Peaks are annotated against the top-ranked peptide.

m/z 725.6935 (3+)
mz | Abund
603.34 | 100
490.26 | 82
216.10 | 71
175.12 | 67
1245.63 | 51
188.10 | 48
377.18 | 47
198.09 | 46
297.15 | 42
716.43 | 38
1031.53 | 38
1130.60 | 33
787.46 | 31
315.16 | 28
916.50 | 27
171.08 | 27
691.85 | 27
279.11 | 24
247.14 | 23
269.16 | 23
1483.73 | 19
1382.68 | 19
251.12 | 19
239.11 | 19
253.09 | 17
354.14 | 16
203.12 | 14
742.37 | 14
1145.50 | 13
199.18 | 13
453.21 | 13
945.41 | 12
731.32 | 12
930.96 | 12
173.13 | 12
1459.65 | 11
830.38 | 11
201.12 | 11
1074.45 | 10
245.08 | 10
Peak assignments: y5 (603.34) | y4 (490.26) | b2 (216.10) | y1 (175.12) | y11 (1245.63) | a2 (188.10) | y3 (377.18) | b2-H2O (198.09) | b3-H2O (297.15) | y6 (716.43) | y9 (1031.53) | y10 (1130.60) | y7 (787.46) | b3 (315.16) | y8 (916.50) | y12^2 (691.85) | int(FM) (279.11) | int(VF) (247.14) | y13 (1483.73) | y12 (1382.68) | int(FM-CO) (251.12) | int(TH) (239.11) | int(HD) (253.09) | int(THD) (354.14) | y13^2 (742.37) | int(VTHD) (453.21) | y16^2 (930.96) | int(TV-CO) (173.13) | b13 (1459.65) | int(TV) (201.12) | int(DE) (245.08)
First choice: NTVFMVTHDVDEAILLSDR
Estimated confidence: 99%
Monoisotopic mass: 2174.0678 Da
Intensity explained: 88%
Bonds covered: 14 of 18
Protein match: ABC transporter, ATP-binding protein NrtD (NITMOv2_1273, A0A0K2G9Q5)
Taxon: Nitrospira moscoviensis
Stretches of unproven order: N1-T2, F4-V6, S17-D18

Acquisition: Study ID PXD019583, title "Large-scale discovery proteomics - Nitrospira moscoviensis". Taxonomy: Nitrospira moscoviensis. Recorded for this sample: run type: fraction series; strain: M-1; genome: NZ_CP011801.1; material: cells; medium: NOB mineral salts medium with nitrite; setting: membrane bioreactor, steady state; extract: soluble protein fraction, high pH reversed-phase fractionated; fraction: high pH fraction 8. Digestion enzyme: trypsin. The spectra were recorded on Q Exactive.